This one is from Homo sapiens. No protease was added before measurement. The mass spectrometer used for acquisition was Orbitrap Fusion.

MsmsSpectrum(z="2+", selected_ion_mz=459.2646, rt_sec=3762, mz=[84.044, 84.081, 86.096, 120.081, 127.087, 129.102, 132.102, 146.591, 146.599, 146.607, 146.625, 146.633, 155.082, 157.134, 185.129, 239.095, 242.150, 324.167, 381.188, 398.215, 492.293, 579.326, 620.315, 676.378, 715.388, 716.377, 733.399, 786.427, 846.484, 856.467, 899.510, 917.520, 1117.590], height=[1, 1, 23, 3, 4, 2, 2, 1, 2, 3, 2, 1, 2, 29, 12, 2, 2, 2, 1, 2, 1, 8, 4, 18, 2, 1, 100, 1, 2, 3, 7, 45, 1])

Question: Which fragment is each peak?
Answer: 132.102 y1+ +L, 492.293 y4+ +RFG, 579.326 y5+ +S, 676.378 y6+ +P, 733.399 y7+ +G, 846.484 y8+ +I, 185.129 b2+ +AI, 242.150 b3+ +G, 786.427 b8+, 715.388 y7-H2O+, 716.377 y7-NH3+, 157.134 a2+, 917.520 precursor+, 127.087 int. GP-CO, 155.082 int. GP, 398.215 int. GPSR, 86.096 imm(L/I), 120.081 imm(F)

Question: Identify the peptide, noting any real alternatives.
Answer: AIGPSRFGL
Certainty: 99%

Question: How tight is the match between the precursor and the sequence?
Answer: Error in ppm: +1.7 (calculated m/z 459.2638).

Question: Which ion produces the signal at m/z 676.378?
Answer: m/z 676.378 is identified as y6+, representing the last 6 residues (PSRFGL), charge 1+.

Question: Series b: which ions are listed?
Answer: b2, b3 and b8.

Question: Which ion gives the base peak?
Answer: Assignment for m/z 733.399: y7+, i.e. the last 7 residues (GPSRFGL), charge 1+.